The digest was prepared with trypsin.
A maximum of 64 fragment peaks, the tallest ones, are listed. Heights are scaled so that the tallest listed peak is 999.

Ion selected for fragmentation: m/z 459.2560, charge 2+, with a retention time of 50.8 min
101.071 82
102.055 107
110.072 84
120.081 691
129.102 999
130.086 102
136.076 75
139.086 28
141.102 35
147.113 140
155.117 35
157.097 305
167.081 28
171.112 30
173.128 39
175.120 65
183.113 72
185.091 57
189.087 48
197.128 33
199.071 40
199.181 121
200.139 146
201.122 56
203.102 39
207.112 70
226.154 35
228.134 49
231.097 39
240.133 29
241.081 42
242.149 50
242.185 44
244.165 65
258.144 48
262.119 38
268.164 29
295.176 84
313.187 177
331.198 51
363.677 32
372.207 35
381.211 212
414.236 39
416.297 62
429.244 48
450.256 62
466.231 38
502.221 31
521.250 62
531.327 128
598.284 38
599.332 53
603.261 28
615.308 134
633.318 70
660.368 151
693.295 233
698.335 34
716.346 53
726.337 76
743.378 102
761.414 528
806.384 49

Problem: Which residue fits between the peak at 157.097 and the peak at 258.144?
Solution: The peaks are 101.047 apart, matching threonine (T) with residue mass 101.048.

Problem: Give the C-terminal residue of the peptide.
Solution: Lysine [K].

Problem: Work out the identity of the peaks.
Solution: {"147.113": "y1", "416.297": "y3", "531.327": "y4", "660.368": "y5", "761.414": "y6", "381.211": "y6++", "157.097": "b2", "258.144": "b3", "130.086": "y1-NH3", "242.185": "y2-H2O", "372.207": "y6-H2O++", "139.086": "b2-H2O", "240.133": "b3-H2O", "129.102": "a2", "450.256": "p-H2O++", "173.128": "int VT-CO", "183.113": "int VT-H2O", "201.122": "int VT", "203.102": "int TE-CO", "231.097": "int TE", "502.221": "int TEDR", "102.055": "immonium E"}

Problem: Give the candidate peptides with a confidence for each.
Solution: GVTEDRLK - 99%